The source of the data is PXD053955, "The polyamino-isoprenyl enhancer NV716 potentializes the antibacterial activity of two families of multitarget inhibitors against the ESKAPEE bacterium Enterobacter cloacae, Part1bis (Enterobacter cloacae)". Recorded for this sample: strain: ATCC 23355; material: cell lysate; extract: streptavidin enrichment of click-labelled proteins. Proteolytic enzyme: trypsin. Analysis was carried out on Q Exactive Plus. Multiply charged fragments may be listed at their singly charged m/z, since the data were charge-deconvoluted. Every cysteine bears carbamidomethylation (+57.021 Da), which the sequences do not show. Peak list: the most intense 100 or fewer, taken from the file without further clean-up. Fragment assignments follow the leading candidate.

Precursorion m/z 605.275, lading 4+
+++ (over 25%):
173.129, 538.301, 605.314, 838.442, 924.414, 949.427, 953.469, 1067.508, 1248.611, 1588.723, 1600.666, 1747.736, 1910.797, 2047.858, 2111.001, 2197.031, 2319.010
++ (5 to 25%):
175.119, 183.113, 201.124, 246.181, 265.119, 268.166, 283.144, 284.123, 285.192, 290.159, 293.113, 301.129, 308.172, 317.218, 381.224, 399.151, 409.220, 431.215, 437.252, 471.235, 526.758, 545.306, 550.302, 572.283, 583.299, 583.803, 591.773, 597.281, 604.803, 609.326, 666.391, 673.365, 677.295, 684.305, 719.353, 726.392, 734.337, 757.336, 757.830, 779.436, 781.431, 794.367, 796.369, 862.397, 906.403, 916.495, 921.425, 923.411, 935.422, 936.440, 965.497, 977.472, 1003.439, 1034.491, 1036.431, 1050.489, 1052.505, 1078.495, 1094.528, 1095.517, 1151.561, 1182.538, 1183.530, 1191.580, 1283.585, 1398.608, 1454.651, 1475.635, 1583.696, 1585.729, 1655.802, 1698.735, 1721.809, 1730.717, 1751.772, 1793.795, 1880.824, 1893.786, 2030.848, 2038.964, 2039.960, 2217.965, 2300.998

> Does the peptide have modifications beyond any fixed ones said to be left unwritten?
Modifications to report: none.

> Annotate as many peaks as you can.
a2 at 173.129, y1 at 175.119, b2-H2O at 183.113, b2 at 201.124, internal TY at 265.119, internal HY at 301.129, internal GLH at 308.172, internal TGLH at 409.220, y3 at 437.252, internal GLHY at 471.235, y4 at 538.301, y10++ at 591.773, y5 at 666.391, y13++ at 757.336, y6 at 781.431, y7 at 838.442, y8-NH3 at 936.440, y8 at 953.469, y9-NH3 at 1050.489, y9 at 1067.508, y10 at 1182.538, y11 at 1283.585, y12 at 1398.608, y14 at 1600.666, y15-NH3 at 1730.717, y15 at 1747.736, b17 at 1880.824, y16-NH3 at 1893.786, y16 at 1910.797, y17-NH3 at 2030.848, y17 at 2047.858, y19 at 2217.965, y20-H2O at 2300.998, y20 at 2319.010

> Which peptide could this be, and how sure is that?
VTGLHYFSDDTDNDGDKTYVR - very strong

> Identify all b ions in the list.
b2 and b17.

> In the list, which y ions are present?
y1, y3, y4, y5, y6, y7, y8, y9, y10, y11, y12, y13, y14, y15, y16, y17, y19 and y20.

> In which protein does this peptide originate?
Porin OmpD (EGK68_17495, A0A3R8Z121), residues 38 to 58 (shared; other genes: 2).